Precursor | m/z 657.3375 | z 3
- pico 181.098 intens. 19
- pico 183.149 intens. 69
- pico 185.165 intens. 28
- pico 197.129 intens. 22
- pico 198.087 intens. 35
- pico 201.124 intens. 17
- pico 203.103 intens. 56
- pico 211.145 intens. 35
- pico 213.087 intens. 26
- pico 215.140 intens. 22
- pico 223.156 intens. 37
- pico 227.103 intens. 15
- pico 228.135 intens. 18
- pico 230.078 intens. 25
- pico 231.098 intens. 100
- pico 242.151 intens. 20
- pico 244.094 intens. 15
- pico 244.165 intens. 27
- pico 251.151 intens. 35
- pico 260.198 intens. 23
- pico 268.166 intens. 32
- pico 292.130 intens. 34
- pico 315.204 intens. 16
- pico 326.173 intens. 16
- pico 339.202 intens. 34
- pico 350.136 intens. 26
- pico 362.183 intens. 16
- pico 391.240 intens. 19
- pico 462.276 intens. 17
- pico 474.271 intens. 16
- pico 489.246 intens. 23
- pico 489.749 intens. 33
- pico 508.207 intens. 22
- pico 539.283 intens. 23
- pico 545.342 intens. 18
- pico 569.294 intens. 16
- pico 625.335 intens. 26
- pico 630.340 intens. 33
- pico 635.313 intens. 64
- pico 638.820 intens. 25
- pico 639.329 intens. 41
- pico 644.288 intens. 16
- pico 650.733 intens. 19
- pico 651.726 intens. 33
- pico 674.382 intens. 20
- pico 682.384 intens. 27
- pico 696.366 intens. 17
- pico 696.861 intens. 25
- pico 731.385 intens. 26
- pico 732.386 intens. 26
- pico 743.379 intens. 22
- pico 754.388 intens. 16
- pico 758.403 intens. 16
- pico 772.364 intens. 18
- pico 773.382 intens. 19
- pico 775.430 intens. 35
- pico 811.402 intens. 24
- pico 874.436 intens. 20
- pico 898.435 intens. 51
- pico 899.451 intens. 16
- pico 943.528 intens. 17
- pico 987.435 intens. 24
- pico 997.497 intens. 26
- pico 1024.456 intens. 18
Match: TELPIGAYQVSGEYAMIK (prob. 0.99)
Formula: C89H140N20O28S; Mass error: +2.0 ppm; Explained intensity: 33%; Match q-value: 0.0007; Order not shown by the fragments: T1-E2, L3-A7, Y8-Q9, I17-K18
Fragment ions:
a2 203.10
b2-H2O 213.09
b2 231.10
int. IGA 242.15
y2 260.20
int. PIG 268.17
int. GAY 292.13
b3-H2O 326.17
int. PIGA 339.20
int. GEY 350.14
y3 391.24
y4 462.28
y5 625.34
b7 682.38
y6 754.39
y7 811.40
y8 898.44
y9 997.50

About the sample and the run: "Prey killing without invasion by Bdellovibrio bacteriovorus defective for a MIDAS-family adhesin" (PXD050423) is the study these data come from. Experimental condition: organism: Escherichia coli prey with Bdellovibrio bacteriovorus predator; strain: B. bacteriovorus HD100 Δbd0875 on E. coli S17-1; material: empty bdelloplasts enriched by Percoll gradient; genotype: predator deletion of bd0875 (MIDAS adhesin). Peptides were produced with trypsin as the protease. The instrument in this experiment was Q Exactive; ions were fragmented by HCD.